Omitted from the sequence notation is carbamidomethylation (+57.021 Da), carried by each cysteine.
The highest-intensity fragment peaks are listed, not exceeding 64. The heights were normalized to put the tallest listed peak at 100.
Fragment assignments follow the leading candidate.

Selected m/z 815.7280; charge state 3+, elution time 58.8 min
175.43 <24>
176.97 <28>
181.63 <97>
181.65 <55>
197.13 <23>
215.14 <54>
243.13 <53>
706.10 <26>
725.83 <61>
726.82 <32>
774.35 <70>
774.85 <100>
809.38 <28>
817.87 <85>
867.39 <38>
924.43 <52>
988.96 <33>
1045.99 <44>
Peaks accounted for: 809.38 y(6); 725.83 y(11)^2; 774.35 y(12)^2; 817.87 y(13)^2; 867.39 y(14)^2; 243.13 b(2); 215.14 a(2); 774.85 y(12)^2 13C
Suggested sequence: ELLNEIVSPHEM[+15.9949]EVIFENMR
Certainty: probable
Alternatives: none found
Mods: oxidation on M12
Theoretical neutral mass: 2444.1716 Da
Error: -3.8 ppm
Matched intensity: 54%
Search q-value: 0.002
Source protein: Protein OS-9 homolog (YOS9, Q99220)
Protein positions: 448-467
Species: Saccharomyces cerevisiae
Order not fixed by the main ion series: E1-L2, L3-I6, H10-V14, I15-R20

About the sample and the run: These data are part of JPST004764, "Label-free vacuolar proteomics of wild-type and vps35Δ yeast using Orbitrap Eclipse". Species sampled: Saccharomyces cerevisiae. Sample details: strain: BY4741; material: isolated vacuoles; genotype: vps35 deletion; time: stationary phase. The proteins had been digested by trypsin. Instrument: Orbitrap Eclipse, HCD.